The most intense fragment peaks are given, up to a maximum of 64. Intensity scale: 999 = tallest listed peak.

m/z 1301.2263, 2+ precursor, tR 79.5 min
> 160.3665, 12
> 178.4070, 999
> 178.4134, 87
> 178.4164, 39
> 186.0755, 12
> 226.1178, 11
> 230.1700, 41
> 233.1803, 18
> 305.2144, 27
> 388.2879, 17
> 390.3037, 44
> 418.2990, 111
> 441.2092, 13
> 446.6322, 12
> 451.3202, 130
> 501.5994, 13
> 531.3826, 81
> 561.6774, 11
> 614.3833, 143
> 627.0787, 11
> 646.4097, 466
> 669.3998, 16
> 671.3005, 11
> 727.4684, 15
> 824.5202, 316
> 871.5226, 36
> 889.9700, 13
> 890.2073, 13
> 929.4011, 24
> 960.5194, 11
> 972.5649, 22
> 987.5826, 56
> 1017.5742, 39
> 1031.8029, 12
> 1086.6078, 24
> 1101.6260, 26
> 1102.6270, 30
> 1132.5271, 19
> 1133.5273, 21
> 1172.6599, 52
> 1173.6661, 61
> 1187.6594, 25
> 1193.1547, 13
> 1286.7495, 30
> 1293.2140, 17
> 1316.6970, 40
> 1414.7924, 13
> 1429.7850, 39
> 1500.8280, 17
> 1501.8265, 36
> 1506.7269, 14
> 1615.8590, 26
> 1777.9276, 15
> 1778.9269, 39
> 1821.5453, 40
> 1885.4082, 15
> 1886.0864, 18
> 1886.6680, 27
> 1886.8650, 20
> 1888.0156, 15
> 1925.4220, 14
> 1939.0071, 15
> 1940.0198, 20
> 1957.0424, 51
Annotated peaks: 451.32 (y_1) | 614.38 (y_2) | 727.47 (y_3) | 824.52 (y_4) | 987.58 (y_5) | 1101.63 (y_6) | 1172.66 (y_7) | 1414.79 (y_9) | 418.30 (b_1) | 531.38 (b_2) | 646.41 (b_3) | 871.52 (b_5) | 972.56 (b_6) | 1086.61 (b_7) | 1187.66 (b_8) | 1316.70 (b_9) | 1429.79 (b_10) | 1500.83 (b_11) | 1777.93 (b_13) | 1939.01 (y_14-NH3) | 390.30 (a_1) | 226.12 (int(PQ)) | 441.21 (int(PQTN)) | 671.30 (int(PQTNTE)) | 305.21 (whole tag) | 1102.63 (y_6 isotope) | 1173.67 (y_7 isotope) | 1940.02 (y_14-NH3 isotope)
Likeliest peptide: [TMTpro]-LLDPQTNTEIANYPIYK[TMTpro]
ID confidence: 99%
PTMs: a TMTpro tag on the N-terminus and a TMTpro tag on K17
Formula: C107[13C]14H191N23[15N]4O35
Calculated mass: 2600.4347 Da
Bond coverage: 15 of 16
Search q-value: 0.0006
Organism: Homo sapiens

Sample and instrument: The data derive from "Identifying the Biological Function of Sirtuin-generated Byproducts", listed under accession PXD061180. Sample organism: Homo sapiens. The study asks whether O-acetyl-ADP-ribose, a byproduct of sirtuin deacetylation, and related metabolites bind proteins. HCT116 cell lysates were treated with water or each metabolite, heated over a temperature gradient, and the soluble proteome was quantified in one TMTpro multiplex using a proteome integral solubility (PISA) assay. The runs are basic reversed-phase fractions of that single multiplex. The sample: strain: HCT116; material: cell lysate; extract: soluble fraction after 48-58 °C heat gradient; multiplexed treatments: water control, O-acetyl-ADP-ribose, ADP-ribose, nicotinamide, NAD, AMP (1 mM each). The protease here was trypsin. Setup: Orbitrap Fusion Lumos, HCD.